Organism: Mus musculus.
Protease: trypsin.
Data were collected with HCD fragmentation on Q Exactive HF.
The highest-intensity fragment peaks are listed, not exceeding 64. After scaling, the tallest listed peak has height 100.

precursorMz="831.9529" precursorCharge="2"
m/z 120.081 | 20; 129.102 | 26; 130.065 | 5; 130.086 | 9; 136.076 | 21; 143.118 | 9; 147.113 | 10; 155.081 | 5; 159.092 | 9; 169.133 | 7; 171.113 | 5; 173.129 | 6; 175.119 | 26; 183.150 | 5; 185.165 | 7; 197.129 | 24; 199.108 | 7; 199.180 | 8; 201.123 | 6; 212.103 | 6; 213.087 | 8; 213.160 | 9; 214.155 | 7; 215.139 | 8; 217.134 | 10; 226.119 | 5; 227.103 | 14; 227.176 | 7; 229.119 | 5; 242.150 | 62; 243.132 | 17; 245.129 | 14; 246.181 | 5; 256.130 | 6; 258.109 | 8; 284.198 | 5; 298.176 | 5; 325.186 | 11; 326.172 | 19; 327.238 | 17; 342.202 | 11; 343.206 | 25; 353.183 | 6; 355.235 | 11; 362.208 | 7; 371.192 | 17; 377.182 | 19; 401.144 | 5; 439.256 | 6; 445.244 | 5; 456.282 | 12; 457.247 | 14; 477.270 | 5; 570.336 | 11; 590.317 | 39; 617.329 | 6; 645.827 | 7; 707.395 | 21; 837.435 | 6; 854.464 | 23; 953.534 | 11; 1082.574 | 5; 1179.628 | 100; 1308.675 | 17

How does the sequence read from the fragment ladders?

The precursor is at m/z 831.9529, its charge is 2+, and its neutral mass is 1661.891 Da.

Here is the y series, read from the C-terminus and starting from water plus a proton (19.018):
y1 175.119: +156.101 = R
y3 343.206: +168.087 = possibly A + P (order not shown)
y4 457.247: +114.041 = N
y5 570.336: +113.089 = L/I
y6 707.395: +137.059 = H
y7 854.464: +147.069 = F
y8 953.534: +99.070 = V
y9 1082.574: +129.040 = E
y10 1179.628: +97.054 = P
y11 1308.675: +129.047 = E
Spacing between the final y ion and MH+: 354.22 = an unread stretch

b series, read from the N-terminus, starting from a proton (1.007):
b? 242.150: +241.143 = possibly L/I + Q (order not shown)
b? 355.235: +113.085 = L/I

That gives [gap 241.143]LEPEVFHLN[gap 168.087]R; these steps do not settle the rest. Read L as L or I.

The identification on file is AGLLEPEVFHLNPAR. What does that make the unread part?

Gap 241.143 -> AGL (241.143)
Gap 168.087 -> PA (168.090)
The peptide's calculated mass is 1661.889 Da.

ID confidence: firm
Interpreted peaks: 1179.628 y10 | 242.150 b3 | 590.317 y10 2+ | 175.119 y1 | 343.206 y3 | 854.464 y7 | 707.395 y6 | 120.081 imm(F) | 326.172 PEV internal | 327.238 a4 | 1308.675 y11 | 243.132 LE internal | 457.247 y4 | 227.103 EP internal | 570.336 y5 | 953.534 y8 | 355.235 b4 | 325.186 LNP internal | 143.118 GL-CO internal | 215.139 LE-CO internal | 199.180 LL-CO internal | 199.108 EP-CO internal | 214.155 a3 | 227.176 LL internal | 645.827 y11-H2O 2+ | 201.123 EV-CO internal | 212.103 NP internal | 837.435 y7-NH3 | 171.113 GL internal | 477.270 y8 2+ | 1082.574 y9 | 229.119 EV internal | 284.198 GLL internal